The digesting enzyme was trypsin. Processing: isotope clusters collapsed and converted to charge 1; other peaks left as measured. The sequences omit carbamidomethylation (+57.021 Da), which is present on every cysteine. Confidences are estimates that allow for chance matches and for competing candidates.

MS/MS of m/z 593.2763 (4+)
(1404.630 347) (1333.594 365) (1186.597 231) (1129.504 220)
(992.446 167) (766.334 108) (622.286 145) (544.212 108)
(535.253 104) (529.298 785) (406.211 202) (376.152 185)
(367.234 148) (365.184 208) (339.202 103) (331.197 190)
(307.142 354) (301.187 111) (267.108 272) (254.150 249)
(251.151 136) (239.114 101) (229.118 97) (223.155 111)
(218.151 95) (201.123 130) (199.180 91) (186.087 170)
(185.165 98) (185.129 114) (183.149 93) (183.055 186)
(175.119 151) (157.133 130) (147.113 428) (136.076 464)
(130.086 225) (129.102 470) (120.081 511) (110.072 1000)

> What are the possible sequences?
- HEYNYTALHFGALSGSSEVCK [confident, 99%]

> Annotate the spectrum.
110.072 is immonium H, 120.081 is immonium F, 129.102 is y1-H2O, 130.086 is y1-NH3, 136.076 is immonium Y, 147.113 is y1, 157.133 is int(AL-CO), 185.129 is int(AL), 201.123 is int(LS), 223.155 is int(LH-CO), 229.118 is int(EV), 239.114 is a2, 251.151 is int(LH), 267.108 is b2, 307.142 is y2, 406.211 is y3, 535.253 is y4, 544.212 is b4, 622.286 is y5, 766.334 is y7, 992.446 is b8, 1129.504 is b9, 1333.594 is b11, 1404.630 is b12

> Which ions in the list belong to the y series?
y1, y2, y3, y4, y5 and y7.

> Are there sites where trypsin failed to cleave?
No, none.

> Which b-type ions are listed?
b2, b4, b8, b9, b11 and b12.

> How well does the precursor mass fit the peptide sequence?
The deviation from the calculated m/z of 593.2759 is +0.6 ppm.